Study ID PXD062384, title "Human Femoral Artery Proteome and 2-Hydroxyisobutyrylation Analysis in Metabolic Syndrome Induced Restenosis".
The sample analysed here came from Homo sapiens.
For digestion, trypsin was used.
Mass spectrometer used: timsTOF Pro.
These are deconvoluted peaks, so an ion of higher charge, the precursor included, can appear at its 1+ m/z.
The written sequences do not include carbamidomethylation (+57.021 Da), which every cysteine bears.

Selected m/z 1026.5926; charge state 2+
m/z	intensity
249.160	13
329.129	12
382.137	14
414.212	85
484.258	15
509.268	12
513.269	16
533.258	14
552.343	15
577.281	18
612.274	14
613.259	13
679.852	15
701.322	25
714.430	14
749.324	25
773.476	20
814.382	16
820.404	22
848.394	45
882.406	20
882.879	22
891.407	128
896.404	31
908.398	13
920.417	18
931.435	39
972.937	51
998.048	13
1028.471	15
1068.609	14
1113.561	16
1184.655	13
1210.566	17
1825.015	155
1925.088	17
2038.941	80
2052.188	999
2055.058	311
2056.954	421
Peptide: KVPQVSTPTLVEVSRNLGK (confidence 60%); or something unlisted (confidence 40%)
Observed mass: 2051.171 Da
Peak identities: 2052.188 -> precursor, 1825.015 -> y17, 773.476 -> y7, 552.343 -> b5